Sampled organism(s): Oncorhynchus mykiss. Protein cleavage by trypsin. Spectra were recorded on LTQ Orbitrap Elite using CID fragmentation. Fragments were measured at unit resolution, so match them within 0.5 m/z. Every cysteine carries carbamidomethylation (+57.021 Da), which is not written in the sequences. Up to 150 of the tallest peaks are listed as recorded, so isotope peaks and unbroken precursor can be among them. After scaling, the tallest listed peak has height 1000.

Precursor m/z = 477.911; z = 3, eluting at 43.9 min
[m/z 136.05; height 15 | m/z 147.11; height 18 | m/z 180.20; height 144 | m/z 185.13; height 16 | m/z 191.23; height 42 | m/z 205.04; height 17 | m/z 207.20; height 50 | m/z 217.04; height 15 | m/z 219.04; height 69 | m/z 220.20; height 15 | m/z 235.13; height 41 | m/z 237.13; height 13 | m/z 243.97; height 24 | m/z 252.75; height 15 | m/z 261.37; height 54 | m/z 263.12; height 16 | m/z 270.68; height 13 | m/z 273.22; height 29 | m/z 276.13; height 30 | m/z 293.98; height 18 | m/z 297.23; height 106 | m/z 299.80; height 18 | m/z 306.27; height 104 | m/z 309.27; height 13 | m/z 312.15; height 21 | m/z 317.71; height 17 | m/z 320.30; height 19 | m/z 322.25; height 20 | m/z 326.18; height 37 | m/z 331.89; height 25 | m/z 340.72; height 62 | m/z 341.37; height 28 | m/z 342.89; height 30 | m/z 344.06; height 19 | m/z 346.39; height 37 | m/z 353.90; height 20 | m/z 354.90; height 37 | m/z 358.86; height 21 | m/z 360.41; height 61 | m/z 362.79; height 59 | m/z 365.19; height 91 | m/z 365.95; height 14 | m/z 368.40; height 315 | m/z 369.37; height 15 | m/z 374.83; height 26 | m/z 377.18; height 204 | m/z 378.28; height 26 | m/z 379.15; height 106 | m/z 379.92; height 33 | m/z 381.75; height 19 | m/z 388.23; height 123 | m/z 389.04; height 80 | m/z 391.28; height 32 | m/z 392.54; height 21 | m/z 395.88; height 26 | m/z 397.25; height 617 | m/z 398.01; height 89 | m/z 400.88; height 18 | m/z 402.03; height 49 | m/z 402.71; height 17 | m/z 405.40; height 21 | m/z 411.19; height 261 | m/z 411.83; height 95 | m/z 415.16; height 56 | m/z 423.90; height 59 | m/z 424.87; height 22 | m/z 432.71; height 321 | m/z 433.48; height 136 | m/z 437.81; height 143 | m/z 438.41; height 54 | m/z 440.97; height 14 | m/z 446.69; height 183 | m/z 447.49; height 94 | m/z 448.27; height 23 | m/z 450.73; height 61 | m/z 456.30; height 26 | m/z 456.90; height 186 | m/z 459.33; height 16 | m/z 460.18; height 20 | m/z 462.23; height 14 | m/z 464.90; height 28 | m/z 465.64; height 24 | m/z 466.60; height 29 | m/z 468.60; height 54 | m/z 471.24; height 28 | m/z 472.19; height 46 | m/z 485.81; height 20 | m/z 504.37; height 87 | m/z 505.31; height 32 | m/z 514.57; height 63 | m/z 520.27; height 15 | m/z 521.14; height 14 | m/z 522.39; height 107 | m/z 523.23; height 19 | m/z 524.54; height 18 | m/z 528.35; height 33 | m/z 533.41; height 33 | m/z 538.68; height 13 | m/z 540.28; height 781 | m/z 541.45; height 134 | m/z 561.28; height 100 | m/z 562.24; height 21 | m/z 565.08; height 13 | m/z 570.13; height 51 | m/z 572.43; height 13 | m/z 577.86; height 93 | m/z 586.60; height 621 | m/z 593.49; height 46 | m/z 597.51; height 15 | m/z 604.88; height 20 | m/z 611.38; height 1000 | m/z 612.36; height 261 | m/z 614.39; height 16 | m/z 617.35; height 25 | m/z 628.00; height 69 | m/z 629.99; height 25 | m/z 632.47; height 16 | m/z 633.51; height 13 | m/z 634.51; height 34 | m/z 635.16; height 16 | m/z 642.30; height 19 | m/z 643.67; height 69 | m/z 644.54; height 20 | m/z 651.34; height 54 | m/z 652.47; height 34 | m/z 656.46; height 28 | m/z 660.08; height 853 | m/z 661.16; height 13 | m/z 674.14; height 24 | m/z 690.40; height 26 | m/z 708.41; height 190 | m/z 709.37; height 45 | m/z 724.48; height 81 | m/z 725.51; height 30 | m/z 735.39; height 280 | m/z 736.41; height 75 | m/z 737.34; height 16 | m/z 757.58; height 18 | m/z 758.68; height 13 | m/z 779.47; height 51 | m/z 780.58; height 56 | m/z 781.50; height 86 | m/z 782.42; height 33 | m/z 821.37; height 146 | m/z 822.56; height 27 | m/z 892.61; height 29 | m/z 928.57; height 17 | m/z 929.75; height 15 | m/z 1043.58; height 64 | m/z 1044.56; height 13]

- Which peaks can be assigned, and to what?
  y2 276.13 | y5 2+ 306.27 | y3 377.18 | y3 13C 378.28 | b7 2+ 411.19 | b8-H2O 2+ 437.81 | b8 2+ 446.69 | b4 504.37 | b4 13C 505.31 | y9 2+ 522.39 | y4 540.28 | y4 13C 541.45 | y10 2+ 586.60 | y5 611.38 | y5 13C 612.36 | b5 651.34 | y11 2+ 660.08 | b6 708.41 | b6 13C 709.37 | y6 724.48 | y6 13C 725.51 | y7 781.50 | y7 13C 782.42 | b7 821.37 | b7 13C 822.56 | b8 892.61 | y9 1043.58 | y9 13C 1044.56

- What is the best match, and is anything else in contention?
  IM[+15.9949]KDFGLAYTEK
How sure: 99%

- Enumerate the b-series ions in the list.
  b4, b5, b6, b7 and b8.

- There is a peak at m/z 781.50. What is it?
  Identity of m/z 781.50: y7 - the last 7 residues (GLAYTEK), charge 1+.

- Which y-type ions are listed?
  y2, y3, y4, y5, y6, y7, y9, y10 and y11.

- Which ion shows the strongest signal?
  At m/z 611.38: y5, corresponding to the last 5 residues (AYTEK), charge 1+.